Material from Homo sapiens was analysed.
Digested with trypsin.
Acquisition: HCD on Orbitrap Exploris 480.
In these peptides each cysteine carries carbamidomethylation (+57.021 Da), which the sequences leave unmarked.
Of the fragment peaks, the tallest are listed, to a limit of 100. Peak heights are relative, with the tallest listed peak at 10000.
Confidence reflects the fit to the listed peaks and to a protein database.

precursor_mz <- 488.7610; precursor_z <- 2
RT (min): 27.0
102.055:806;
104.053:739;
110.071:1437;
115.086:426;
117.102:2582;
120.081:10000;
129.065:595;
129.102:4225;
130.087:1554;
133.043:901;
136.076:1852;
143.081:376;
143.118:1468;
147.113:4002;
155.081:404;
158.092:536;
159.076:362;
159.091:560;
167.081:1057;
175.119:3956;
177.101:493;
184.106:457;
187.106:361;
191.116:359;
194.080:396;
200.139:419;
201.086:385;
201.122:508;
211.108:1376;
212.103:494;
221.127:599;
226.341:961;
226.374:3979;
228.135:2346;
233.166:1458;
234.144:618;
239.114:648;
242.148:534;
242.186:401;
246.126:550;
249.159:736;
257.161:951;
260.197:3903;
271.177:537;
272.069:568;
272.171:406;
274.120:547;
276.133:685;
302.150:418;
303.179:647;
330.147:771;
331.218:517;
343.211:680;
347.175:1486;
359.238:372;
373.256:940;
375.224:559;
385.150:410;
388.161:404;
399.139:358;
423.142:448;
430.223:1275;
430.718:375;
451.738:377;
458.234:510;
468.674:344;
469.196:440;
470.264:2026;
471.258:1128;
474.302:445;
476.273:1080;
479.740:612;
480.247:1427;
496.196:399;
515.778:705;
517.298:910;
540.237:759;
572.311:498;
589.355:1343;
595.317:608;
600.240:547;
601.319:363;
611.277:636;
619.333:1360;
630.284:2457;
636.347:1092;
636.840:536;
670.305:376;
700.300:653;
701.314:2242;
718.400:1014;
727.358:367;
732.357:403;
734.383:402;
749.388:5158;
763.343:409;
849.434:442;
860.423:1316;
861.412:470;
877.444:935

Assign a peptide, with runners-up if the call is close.
VQCLTDIK (confidence 99%)

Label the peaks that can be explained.
749.39 y6, 129.10 y1-H2O, 147.11 y1, 260.20 y2, 228.14 b2, 130.09 y1-NH3, 480.25 prec-NH3 2+, 211.11 b2-NH3, 589.36 y5, 860.42 y7-NH3, 430.22 y7-H2O 2+, 476.27 y4, 877.44 y7, 133.04 imm(C(cam)), 700.30 b6-NH3, 375.22 y3, 200.14 a2, 388.16 b3, 732.36 y6-NH3, 242.19 y2-H2O, 430.72 y7-NH3 2+

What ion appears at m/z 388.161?
m/z 388.161 is assigned as b3, that is, the first 3 residues (VQC), charge 1+.